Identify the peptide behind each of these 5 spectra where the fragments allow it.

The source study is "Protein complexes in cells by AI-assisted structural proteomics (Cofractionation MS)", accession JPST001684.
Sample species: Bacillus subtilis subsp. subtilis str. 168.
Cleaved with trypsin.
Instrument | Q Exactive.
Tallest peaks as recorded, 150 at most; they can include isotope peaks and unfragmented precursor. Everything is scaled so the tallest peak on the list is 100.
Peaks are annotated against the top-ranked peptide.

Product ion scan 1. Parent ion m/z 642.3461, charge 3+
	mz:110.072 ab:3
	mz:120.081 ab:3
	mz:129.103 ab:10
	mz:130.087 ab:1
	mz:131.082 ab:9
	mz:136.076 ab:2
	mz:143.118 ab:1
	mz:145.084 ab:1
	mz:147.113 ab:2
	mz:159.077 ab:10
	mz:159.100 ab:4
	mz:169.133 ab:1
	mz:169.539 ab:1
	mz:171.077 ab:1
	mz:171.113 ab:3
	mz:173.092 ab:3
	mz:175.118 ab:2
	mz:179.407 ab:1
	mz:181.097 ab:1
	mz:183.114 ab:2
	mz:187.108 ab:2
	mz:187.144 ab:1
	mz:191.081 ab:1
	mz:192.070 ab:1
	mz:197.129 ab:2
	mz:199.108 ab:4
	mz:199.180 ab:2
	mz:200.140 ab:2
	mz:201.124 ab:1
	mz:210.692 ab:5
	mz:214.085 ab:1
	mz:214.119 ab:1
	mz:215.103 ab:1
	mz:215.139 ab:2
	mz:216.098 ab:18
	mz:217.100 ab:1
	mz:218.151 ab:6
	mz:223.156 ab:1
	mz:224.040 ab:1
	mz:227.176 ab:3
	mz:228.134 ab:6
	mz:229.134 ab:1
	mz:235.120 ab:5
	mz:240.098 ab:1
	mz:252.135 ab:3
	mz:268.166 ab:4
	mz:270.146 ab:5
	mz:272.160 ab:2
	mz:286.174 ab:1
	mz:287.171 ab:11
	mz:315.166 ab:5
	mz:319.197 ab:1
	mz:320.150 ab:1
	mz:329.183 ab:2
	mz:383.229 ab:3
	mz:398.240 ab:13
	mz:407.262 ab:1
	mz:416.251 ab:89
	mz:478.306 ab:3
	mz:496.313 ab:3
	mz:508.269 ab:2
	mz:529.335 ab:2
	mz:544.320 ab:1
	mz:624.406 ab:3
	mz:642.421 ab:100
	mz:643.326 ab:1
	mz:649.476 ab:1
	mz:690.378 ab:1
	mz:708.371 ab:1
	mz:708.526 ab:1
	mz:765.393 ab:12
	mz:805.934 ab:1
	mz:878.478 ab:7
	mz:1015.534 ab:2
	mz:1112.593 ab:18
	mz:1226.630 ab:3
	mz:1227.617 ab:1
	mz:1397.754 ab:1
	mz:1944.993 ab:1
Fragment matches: nothing assigned
Sequences that fit: unknown

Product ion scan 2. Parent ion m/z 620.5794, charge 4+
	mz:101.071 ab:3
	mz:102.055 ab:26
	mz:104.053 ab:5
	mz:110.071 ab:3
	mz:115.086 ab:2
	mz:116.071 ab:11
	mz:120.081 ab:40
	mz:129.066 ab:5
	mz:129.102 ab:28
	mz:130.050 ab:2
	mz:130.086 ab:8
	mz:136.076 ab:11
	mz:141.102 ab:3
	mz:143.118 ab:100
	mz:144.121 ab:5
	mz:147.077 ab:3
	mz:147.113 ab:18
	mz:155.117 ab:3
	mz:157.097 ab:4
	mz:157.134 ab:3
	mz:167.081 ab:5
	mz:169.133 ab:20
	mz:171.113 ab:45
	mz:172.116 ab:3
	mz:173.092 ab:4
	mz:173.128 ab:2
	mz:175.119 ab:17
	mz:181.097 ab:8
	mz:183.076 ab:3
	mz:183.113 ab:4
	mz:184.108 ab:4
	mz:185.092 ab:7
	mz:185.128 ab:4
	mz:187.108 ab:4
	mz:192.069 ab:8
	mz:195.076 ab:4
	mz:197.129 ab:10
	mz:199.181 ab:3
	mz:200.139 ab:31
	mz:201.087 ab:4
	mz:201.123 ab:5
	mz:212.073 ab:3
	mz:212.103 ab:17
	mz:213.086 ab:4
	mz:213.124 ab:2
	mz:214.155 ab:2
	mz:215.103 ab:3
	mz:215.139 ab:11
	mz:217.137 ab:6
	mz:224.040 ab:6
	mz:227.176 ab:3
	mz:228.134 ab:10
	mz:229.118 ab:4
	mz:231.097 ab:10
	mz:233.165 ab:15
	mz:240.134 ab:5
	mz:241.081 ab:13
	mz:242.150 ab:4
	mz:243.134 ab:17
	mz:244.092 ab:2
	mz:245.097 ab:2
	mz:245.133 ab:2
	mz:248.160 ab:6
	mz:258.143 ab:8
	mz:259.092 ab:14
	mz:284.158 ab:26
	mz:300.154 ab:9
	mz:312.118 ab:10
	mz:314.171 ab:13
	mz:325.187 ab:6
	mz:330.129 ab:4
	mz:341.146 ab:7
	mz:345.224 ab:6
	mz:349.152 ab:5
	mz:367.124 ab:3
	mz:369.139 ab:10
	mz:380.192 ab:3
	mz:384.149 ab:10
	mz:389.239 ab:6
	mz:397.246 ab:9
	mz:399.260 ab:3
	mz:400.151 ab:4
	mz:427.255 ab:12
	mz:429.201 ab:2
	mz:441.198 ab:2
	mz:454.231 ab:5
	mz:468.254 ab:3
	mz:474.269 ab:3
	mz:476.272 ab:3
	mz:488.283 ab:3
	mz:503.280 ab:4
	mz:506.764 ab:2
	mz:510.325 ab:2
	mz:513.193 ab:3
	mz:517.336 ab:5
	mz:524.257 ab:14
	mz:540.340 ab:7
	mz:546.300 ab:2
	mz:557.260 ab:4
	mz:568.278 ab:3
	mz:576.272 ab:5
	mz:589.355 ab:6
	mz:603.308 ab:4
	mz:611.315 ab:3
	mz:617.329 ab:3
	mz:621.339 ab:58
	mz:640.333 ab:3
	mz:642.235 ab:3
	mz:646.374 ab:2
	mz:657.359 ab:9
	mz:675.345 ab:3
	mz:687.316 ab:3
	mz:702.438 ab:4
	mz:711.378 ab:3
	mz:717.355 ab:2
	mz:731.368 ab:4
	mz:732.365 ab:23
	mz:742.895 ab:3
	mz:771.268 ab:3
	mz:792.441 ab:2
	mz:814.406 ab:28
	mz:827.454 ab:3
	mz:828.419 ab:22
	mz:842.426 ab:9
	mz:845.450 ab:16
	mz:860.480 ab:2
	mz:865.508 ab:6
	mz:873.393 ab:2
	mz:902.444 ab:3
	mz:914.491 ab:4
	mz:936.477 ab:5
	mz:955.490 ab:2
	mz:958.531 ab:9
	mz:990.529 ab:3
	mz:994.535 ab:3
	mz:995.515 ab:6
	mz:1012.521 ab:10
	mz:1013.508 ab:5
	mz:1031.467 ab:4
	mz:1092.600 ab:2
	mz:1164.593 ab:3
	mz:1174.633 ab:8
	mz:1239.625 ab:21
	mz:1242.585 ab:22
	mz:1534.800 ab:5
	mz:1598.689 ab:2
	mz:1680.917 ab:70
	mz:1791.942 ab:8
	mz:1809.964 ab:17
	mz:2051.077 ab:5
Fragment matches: nothing assigned
Sequences that fit: no reliable match

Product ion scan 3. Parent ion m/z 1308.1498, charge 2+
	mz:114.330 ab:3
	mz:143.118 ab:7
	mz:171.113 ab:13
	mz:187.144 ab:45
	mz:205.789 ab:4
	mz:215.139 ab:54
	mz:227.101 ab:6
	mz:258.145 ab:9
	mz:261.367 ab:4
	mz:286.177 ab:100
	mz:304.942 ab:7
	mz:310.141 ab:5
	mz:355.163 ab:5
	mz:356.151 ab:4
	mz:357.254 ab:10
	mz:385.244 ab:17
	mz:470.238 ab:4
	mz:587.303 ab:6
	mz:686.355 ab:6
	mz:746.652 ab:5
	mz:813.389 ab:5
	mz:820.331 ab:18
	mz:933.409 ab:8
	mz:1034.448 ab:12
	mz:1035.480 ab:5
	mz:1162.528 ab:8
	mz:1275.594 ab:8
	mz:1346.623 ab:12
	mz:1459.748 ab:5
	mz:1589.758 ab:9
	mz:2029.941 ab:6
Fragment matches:
mz,ion
820.331,y7
933.409,y8 +L
1034.448,y9 +T
1162.528,y10 +Q
1275.594,y11 +I
1346.623,y12 +A
1459.748,y13 +L
215.139,b2 +TI
286.177,b3 +A
385.244,b4 +V
587.303,b6 +SD
813.389,b8 +PE
187.144,a2
143.118,int(AV-28)
171.113,int(AV)
227.101,int(PE)
258.145,int(KE)
Sequences that fit:
1. TIAVSDPETIELAIQTLKEENDN[+0.9840]A (uncertain)
2. TIAVSDPETIELAIQTLKEEN[+0.9840]DNA (uncertain)

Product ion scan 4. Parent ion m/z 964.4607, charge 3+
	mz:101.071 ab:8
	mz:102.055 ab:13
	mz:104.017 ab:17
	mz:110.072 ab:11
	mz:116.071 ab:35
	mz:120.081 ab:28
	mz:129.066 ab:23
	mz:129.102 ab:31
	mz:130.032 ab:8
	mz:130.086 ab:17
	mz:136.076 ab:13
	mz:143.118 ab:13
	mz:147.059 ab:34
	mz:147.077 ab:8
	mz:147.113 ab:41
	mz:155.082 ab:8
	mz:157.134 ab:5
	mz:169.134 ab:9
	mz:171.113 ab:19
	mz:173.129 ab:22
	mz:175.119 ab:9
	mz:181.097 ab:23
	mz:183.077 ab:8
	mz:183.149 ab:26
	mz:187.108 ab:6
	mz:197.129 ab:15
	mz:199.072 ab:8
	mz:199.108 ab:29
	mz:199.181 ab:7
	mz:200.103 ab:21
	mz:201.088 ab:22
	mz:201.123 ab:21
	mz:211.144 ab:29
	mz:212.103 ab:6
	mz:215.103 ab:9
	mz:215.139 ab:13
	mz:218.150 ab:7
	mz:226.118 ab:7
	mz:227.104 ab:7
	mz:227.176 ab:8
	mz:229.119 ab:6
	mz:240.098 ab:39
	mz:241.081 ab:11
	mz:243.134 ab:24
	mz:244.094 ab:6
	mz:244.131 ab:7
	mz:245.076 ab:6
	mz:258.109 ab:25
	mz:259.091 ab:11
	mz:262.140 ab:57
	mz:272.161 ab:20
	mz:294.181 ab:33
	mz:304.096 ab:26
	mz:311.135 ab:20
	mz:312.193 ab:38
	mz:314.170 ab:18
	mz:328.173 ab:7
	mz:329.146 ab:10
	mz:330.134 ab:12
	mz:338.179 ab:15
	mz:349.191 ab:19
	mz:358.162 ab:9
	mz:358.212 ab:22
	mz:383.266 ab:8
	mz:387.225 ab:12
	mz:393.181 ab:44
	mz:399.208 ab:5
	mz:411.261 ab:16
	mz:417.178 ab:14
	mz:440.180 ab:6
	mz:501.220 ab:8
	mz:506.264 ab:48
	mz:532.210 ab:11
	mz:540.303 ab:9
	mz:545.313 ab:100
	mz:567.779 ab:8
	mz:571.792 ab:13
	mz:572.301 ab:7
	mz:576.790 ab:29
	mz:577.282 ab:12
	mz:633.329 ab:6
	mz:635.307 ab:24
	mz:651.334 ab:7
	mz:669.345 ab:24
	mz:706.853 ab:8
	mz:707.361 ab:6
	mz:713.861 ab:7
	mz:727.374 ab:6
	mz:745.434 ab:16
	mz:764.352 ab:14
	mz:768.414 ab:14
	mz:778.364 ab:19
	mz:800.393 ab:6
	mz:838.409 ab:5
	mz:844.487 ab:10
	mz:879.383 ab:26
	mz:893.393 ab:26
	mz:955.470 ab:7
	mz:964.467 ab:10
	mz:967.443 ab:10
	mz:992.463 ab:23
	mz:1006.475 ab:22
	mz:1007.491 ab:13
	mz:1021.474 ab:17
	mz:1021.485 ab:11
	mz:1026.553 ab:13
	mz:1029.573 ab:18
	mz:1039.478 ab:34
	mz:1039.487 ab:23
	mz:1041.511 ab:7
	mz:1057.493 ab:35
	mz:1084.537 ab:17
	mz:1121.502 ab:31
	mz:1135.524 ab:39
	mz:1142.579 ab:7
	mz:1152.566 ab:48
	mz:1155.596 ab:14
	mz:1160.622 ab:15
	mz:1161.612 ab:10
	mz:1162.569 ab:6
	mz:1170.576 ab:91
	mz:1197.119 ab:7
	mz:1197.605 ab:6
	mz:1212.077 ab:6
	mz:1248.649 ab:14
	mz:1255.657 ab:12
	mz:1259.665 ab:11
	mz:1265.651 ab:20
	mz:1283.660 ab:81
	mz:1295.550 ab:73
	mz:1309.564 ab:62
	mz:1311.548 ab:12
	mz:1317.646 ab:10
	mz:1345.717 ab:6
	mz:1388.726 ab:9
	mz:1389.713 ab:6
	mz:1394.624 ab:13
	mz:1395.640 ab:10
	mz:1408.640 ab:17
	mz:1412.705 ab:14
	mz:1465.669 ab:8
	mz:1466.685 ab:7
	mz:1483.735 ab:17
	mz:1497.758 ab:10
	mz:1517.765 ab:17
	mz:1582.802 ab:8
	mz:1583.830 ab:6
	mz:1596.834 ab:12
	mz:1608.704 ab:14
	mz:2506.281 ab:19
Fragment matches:
mz,ion
147.113,y1 +K
262.140,y2 +D
393.181,y3 +M
506.264,y4 +L
635.307,y5 +E
778.364,y6 +E[+14.0157]
893.393,y7 +D
1006.475,y8 +L
1135.524,y9 +E
1309.564,y10 +C[+71.0371]
1408.640,y11 +V
1608.704,y13 +EA
1317.646,y22^2+
258.109,b2 +EQ
329.146,b3 +A
1057.493,b9
1170.576,b10 +L
1283.660,b11 +I
1412.705,b12 +E
706.853,b12^2+
1483.735,b13 +A
1582.802,b14 +V
129.102,y1-18
130.086,y1-17
244.131,y2-18
240.098,b2-18
241.081,b2-17
311.135,b3-18
440.180,b4-18
838.409,b7-18
1039.478,b9-18
1152.566,b10-18
576.790,b10-18^2+
577.282,b10-17^2+
1265.651,b11-18
633.329,b11-18^2+
102.055,a1
1142.579,a10
1255.657,a11
964.467,precursor^3+
143.118,int(AV-28)
171.113,int(AV)
173.129,int(SL-28)
183.077,int(AE-18)
199.181,int(LI-28)
200.103,int(QA)
201.088,int(AE)
201.123,int(SL)
215.139,int(EL-28)
227.176,int(LI)
229.119,int(LD)
243.134,int(EL)
259.091,int(EE)
304.096,int(C[+71.0371]E)
314.170,int(IEA)
358.162,int(ELD)
417.178,int(C[+71.0371]EL)
501.220,int(ELDE[+14.0157])
532.210,int(C[+71.0371]ELD)
101.071,immonium Q
707.361,b12^2+ M+1
Sequences that fit:
1. EQAEELRNSLIEAVC[+71.0371]ELDE[+14.0157]ELMDK (outside chance)
2. EQAEELRNSLIEAVC[+71.0371]E[+14.0157]LDEELMDK (outside chance)
3. EQAEELRNSLIEAVC[+71.0371]ELD[+14.0157]EELMDK (outside chance)

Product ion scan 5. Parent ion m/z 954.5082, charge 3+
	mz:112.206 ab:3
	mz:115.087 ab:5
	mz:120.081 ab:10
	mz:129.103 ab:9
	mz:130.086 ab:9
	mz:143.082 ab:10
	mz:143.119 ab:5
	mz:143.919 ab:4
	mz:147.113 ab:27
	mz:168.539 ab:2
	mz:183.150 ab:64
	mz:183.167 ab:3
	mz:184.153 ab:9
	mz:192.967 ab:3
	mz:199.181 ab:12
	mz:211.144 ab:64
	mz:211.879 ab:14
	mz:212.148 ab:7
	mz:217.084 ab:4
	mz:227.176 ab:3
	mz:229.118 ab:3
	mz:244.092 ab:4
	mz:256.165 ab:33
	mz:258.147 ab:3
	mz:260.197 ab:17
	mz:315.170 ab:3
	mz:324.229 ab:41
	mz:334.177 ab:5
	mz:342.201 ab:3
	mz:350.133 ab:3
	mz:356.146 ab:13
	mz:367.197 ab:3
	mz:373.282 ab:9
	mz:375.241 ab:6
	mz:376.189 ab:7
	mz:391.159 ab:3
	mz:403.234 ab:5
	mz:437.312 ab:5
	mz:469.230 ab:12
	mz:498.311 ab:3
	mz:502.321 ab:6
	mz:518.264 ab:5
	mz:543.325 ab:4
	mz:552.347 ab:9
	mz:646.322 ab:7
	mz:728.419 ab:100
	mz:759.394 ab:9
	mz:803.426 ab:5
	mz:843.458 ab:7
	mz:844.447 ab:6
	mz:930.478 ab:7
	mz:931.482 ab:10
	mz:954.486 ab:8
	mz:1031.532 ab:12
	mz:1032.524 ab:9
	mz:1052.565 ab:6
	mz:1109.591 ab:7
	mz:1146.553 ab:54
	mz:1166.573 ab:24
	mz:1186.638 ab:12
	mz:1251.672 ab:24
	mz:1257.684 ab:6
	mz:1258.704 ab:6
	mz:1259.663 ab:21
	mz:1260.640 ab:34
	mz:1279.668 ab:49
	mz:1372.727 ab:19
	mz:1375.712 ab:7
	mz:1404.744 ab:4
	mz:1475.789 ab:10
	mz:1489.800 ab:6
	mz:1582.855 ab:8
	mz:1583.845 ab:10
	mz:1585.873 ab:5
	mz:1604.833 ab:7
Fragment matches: nothing assigned
Sequences that fit: no confident match